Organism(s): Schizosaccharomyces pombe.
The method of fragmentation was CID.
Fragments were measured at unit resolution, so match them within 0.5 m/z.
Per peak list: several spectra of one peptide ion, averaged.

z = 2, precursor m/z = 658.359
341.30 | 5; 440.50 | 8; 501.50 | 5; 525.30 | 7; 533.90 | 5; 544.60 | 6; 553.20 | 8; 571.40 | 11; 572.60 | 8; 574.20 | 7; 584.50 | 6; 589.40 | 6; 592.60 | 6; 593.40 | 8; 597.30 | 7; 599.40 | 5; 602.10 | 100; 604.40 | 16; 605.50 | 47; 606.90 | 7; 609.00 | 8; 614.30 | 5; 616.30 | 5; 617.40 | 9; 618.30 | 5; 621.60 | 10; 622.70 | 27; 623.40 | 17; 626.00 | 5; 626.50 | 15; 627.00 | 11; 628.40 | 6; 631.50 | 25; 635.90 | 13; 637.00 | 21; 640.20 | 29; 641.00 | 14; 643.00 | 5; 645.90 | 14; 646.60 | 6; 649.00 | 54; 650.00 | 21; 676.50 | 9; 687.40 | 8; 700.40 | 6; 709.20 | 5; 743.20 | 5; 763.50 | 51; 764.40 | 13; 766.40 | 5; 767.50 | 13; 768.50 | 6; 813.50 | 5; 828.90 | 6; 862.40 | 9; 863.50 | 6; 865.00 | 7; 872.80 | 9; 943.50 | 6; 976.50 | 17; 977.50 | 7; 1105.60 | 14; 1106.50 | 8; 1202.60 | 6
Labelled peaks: [(525.30, "a5"), (571.40, "y5-H2O"), (589.40, "y5"), (602.10, "y11++"), (623.40, "b6-NH3"), (640.20, "b6"), (649.00, "precursor-H2O++"), (676.50, "y6"), (709.20, "b7-H2O"), (763.50, "y7"), (764.40, "y7 isotope"), (862.40, "y8"), (863.50, "y8 isotope"), (943.50, "b9"), (976.50, "y9"), (977.50, "y9 isotope"), (1105.60, "y10"), (1106.50, "y10 isotope"), (1202.60, "y11")]
First choice: IPENVSSSELIK
Confidence in the match: firm, 99%
Lower-ranked matches: nothing close
Mods: none
Elemental formula: C57H98N14O21
Explained intensity: 45%
Bonds covered: 8 of 11
From protein: Ubp5-interacting protein ftp105 (ftp105, O13776)
Protein positions: 741-752
Stretches of unproven order: S8-E9, L10-K12